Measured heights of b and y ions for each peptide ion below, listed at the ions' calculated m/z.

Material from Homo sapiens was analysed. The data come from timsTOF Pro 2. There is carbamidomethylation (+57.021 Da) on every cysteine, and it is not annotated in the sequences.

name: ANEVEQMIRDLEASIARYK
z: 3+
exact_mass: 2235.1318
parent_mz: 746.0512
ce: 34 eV
Mz: [737.430,808.468,315.130,911.978,717.907,961.512,1026.033,650.398,469.259,404.737,537.314,714.843,783.427,847.456,661.365,963.989,543.241,915.424,750.362,671.299,937.510,802.340,1186.552,793.878]
intensity: [100.0,62.5,49.6,48.4,46.0,45.2,45.2,41.5,39.9,38.3,37.9,37.9,35.5,34.7,34.3,27.8,26.2,25.4,24.2,18.5,18.5,16.9,12.5,4.8]
ion: ["y6","y7","b3","y15++","y12++","y16++","y17++","y5","y8++","y7++","y4","b12++","y13++","y14++","y11++","b17++","b5","b8","b13++","b6","y8","b7","b10","b14++"]

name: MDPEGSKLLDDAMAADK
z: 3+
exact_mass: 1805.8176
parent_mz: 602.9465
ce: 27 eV
Mz: [780.882,732.356,667.835,636.792,404.214,247.075,473.170,836.345,838.396,606.292,949.430,1062.514,535.254,721.319]
intensity: [100.0,77.9,66.2,56.3,52.6,51.2,46.5,43.7,43.2,31.4,24.4,23.0,21.6,11.3]
ion: ["y15++","y14++","y13++","b12++","y4","b2","b4","y8","y16++","y6","y9","y10","y5","y7"]

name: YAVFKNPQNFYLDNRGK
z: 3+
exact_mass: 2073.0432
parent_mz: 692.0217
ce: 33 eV
Mz: [1209.605,506.764,481.245,351.698,563.786,702.389,935.965,948.494,531.772,870.944,920.479,797.410,474.278,605.306,235.108,865.453,589.305,955.997,676.341,334.176,1012.521,733.363,433.230,723.382,743.380,800.893,1062.537,1254.623,1351.675,1126.564,609.340,1372.668]
intensity: [100.0,97.6,95.1,92.6,91.0,86.9,86.9,84.4,82.8,82.8,82.8,81.2,79.5,77.1,75.4,73.8,66.4,65.6,59.8,57.4,56.5,54.9,53.3,53.3,45.1,45.1,41.0,39.4,25.4,17.2,7.4,7.4]
ion: ["b10","y8++","b4","y6++","y9++","y6","b15++","b8","b9++","y14++","y15++","y13++","y4","b10++","b2","y7","y5","y16++","y11++","b3","y8","y12++","y7++","b6","b12++","b13++","b9","y10","y11","y9","b5","b11"]

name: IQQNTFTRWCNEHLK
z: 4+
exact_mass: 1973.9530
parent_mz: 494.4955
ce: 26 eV
Mz: [622.304,695.838,397.256,867.412,746.362,640.341,571.780,585.299,986.451,260.197,803.383,732.367,800.372,400.690,858.389,495.262,493.729,725.338,526.298,668.317,484.251,370.208]
intensity: [100.0,36.1,21.3,18.8,17.2,16.2,15.2,15.2,15.0,14.7,13.2,12.5,12.1,11.9,10.7,10.6,10.1,9.4,9.2,7.3,6.8,3.9]
ion: ["y9++","y10++","y3","y13++","y11++","y5","y8++","b5","y7","y2","y12++","b6","y6","y6++","b13++","b8++","y7++","b11++","y4","b10++","b4","b3"]

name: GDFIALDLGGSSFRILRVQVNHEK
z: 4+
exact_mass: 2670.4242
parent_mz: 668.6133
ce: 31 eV
Mz: [885.492,413.214,1028.058,504.245,1084.600,732.356,902.462,856.981,626.326,320.124,617.329]
intensity: [100.0,97.8,97.1,86.9,77.4,63.5,56.2,54.7,52.5,49.6,39.4]
ion: ["y15++","y3","y18++","b5","y19++","b7","b9","y14++","y5","b3","b6"]

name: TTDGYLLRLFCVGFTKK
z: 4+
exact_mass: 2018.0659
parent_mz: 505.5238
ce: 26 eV
Mz: [822.968,741.437,628.353,851.479,203.103,523.324,684.895,460.745,908.993,376.255,580.345,1033.568,679.414,839.444,1099.597,1180.636]
intensity: [100.0,93.9,87.8,74.3,69.6,69.6,65.5,60.2,60.2,57.4,52.1,52.1,50.7,42.6,17.6,15.5]
ion: ["y13++","y12++","y10++","y14++","b2","y4","y11++","b8++","y15++","y3","y5","b9","y6","y7","y9","b10"]

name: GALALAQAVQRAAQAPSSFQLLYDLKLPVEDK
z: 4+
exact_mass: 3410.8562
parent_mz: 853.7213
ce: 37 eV
Mz: [996.538,313.187,611.357,675.386,787.445,426.271,700.388,575.838,666.874,1056.594,242.150,540.320,1096.086,1131.604,497.308,625.367,710.905,1292.698,1097.111,828.483,1032.057,941.567,795.472,696.404,1219.657,923.531,1332.741,587.304,1573.884,1420.802,1221.706,904.496,1167.123,1040.568]
intensity: [100.0,88.9,60.8,59.4,56.7,54.4,49.3,48.4,48.4,48.4,47.9,47.9,46.1,43.8,41.0,40.6,39.6,39.6,37.3,35.5,33.6,33.2,32.3,30.4,27.2,23.5,20.7,18.9,16.6,15.2,10.6,10.1,10.1,9.7]
ion: ["y17++","b4","b13++","b14++","y13++","b5","y6","b12++","y11++","y9","b3","b11++","y19++","y20++","b6","b7","b15++","b25++","b22++","y7","y18++","y8","b9","b8","y10","b10","y11","y5","y13","b15","b13","y15++","y21++","b21++"]

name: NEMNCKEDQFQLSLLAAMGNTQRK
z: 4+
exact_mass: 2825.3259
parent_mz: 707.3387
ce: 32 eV
Mz: [645.353,511.189,646.363,375.133,545.295,701.895,712.782,765.925,1169.586,976.499,417.716,488.753,649.207,905.462,996.961,906.344,703.385,961.002,489.176,1025.523,1089.570,244.093,575.219,839.459,1089.583,834.425,1149.430,1021.371,1296.498,453.235,601.837,812.840]
intensity: [100.0,87.9,81.9,74.7,73.6,73.6,72.5,67.6,65.4,64.3,62.1,59.9,55.5,54.4,52.2,50.5,49.4,49.4,48.3,47.8,47.2,45.6,41.2,39.6,39.0,30.8,30.8,29.1,29.1,28.6,19.8,12.1]
ion: ["y12++","b8++","y5","b3","y10++","y13++","b11++","y14++","y20++","y9","y7++","y9++","b5","y8","b17++","b7","y6","y17++","b4","y18++","y19++","b2","b9++","y15++","y10","y7","b9","b8","b10","y8++","y11++","b13++"]

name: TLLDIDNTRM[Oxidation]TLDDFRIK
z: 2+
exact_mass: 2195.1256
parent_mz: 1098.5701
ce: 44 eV
Mz: [678.393,906.504,1633.774,563.366,1310.688]
intensity: [100.0,82.8,72.7,54.5,9.1]
ion: ["y5","y7","b14","y4","y10"]

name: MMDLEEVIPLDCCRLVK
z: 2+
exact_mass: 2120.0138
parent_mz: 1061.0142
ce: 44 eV
Mz: [835.428,1160.591,848.353,1063.539,749.284,491.199,620.242]
intensity: [100.0,98.8,80.7,78.3,60.3,43.4,28.9]
ion: ["y6","y9","b7","y8","b6","b4","b5"]

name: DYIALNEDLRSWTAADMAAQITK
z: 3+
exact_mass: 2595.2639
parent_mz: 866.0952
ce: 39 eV
Mz: [1067.533,463.219,775.393,1010.991,560.787,1103.052,1118.521,576.303,1290.632,279.098,948.482,1120.567,762.418,392.182,1175.063,1019.519,690.346,631.377,1159.594,877.445,819.388,934.415,1476.712,1203.600]
intensity: [100.0,78.7,72.1,69.9,68.3,63.9,61.2,51.4,50.8,49.2,49.2,47.5,45.4,44.8,44.3,39.9,38.8,37.7,35.0,30.6,30.1,21.3,15.8,13.7]
ion: ["y19++","b4","y14++","y18++","y11++","y20++","b20++","b5","b11","b2","y9","y11","y7","b3","b21++","y10","b6","y6","y21++","y8","b7","b8","b12","b10"]